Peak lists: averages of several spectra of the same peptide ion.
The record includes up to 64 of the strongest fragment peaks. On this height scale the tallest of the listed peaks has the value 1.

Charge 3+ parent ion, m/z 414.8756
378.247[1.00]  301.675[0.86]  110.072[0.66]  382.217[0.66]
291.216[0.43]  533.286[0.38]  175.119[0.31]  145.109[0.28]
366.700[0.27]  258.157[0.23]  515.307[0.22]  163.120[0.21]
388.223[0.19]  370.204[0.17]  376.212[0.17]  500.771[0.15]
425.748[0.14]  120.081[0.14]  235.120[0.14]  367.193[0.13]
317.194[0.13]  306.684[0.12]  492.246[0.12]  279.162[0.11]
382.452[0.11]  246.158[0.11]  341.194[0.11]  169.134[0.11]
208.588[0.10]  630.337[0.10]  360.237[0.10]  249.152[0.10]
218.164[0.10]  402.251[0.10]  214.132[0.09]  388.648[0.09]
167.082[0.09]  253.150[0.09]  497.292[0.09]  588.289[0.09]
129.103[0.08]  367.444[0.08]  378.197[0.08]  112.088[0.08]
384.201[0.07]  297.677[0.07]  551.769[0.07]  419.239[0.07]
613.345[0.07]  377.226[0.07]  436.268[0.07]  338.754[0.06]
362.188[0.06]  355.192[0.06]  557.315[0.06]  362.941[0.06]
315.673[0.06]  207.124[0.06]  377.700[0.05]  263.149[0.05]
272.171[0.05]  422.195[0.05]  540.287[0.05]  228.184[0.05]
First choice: (itraq4)-TAFS(ph)PHSK(itraq4)
Chance of being right: 0.99
Elemental formula: C47[13C]6H84N13[15N]2O17P
Monoisotopic mass: 1241.6049 Da
Intensity explained: 52%
Ions assigned: {"Imm-H": 110.072, "Imm-F": 120.081, "intact tag": 145.109, "internal-PH-CO": 207.124, "a1": 218.164, "internal-PH": 235.120, "b1": 246.158, "y3-H2O^2+": 249.152, "y3^2+": 258.157, "y1": 291.216, "y4-H2O^2+": 297.677, "y4^2+": 306.684, "b2": 317.194, "y5-H3PO4^2+": 341.194, "y2-H2O": 360.237, "y2": 378.247, "precursor-H3PO4^3+": 382.217, "b6-H3PO4^2+": 384.201, "a3": 436.268, "y3-H2O": 497.292, "y3": 515.307, "b4-H3PO4": 533.286, "b5-H3PO4": 630.337}

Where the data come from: The material is from Mus musculus. Dissociation method: HCD.